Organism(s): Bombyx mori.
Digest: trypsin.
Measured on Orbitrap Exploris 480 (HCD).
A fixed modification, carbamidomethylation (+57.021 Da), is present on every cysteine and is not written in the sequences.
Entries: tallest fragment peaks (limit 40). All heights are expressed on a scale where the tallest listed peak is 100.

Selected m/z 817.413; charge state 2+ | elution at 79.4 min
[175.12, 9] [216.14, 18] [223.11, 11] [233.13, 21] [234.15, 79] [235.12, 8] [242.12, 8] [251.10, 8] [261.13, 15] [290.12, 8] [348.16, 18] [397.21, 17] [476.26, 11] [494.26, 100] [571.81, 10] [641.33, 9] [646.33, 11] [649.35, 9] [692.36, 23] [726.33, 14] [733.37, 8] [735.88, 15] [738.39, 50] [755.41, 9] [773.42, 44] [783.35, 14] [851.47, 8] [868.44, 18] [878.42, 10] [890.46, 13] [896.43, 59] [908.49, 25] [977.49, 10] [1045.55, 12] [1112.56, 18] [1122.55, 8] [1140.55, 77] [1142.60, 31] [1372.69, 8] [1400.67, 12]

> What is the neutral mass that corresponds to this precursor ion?
By the relation M = (m/z − 1.00728) × 2, M is 1632.811 Da.

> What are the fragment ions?
216.14 y2-H2O | 223.11 a2 | 233.13 internal PY-CO | 234.15 y2 | 235.12 internal PH | 242.12 internal SGP | 251.10 b2 | 261.13 internal PY | 290.12 b3-H2O | 348.16 internal PYS | 397.21 y3 | 476.26 y4-H2O | 494.26 y4 | 571.81 y10 2+ | 641.33 y5 | 649.35 internal PHGLPF | 692.36 y13 2+ | 726.33 b7 | 735.88 y14 2+ | 738.39 y6 | 783.35 b8 | 851.47 y7 | 868.44 a9 | 878.42 b9-H2O | 896.43 b9 | 908.49 y8 | 1045.55 y9 | 1112.56 a11 | 1122.55 b11-H2O | 1140.55 b11 | 1142.60 y10 | 1400.67 b13

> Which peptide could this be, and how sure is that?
{"YSGPSPHGLPFPYSK": 0.99}

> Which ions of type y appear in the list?
y2, y3, y4, y5, y6, y7, y8, y9, y10, y13 and y14.

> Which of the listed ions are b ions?
b2, b7, b8, b9, b11 and b13.

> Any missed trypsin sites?
There are none.

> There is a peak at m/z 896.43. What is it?
m/z 896.43 is b9: the first 9 residues (YSGPSPHGL), charge 1+.